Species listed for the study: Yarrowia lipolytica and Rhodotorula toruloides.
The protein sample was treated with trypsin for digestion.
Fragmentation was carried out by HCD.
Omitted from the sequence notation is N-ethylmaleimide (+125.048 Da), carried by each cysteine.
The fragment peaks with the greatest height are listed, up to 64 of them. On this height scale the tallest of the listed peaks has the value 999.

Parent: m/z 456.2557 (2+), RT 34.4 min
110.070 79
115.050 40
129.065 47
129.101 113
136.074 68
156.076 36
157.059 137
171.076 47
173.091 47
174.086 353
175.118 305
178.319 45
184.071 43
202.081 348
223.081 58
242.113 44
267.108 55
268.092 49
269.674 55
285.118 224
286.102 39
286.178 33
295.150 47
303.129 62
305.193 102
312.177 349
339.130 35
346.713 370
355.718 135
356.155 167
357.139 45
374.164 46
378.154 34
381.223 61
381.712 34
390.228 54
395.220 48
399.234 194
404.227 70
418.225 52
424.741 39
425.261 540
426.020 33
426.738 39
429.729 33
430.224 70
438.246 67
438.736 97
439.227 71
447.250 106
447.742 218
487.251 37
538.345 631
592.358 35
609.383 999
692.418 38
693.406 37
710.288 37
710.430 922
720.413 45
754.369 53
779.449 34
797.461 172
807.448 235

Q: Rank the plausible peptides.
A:
- NSTALIHR (prob. 99%)

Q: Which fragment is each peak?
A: 609.38 [y(5)], 710.43 [y(6)], 538.35 [y(4)], 425.26 [y(3)], 346.71 [y(6)-H2O 2+], 174.09 [a(2)], 312.18 [y(2)], 202.08 [b(2)], 175.12 [y(1)], 285.12 [b(3)-H2O], 447.74 [parent-NH3 2+], 399.23 [y(7) 2+], 797.46 [y(7)], 356.16 [b(4)-H2O], 355.72 [y(6) 2+], 447.25 [parent-H2O 2+], 305.19 [y(5) 2+], 110.07 [immonium H], 303.13 [b(3)], 269.67 [y(4) 2+], 390.23 [y(7)-H2O 2+], 295.15 [y(2)-NH3], 173.09 [internal TA], 374.16 [b(4)], 357.14 [b(4)-NH3], 184.07 [b(2)-H2O], 286.10 [b(3)-NH3], 692.42 [y(6)-H2O], 693.41 [y(6)-NH3], 487.25 [b(5)], 592.36 [y(5)-NH3], 779.45 [y(7)-H2O], 286.18 [internal TAL]

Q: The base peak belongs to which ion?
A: That's y(5) at m/z 609.383, in other words the last 5 residues (ALIHR), charge 1+.

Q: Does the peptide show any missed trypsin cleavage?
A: None were missed.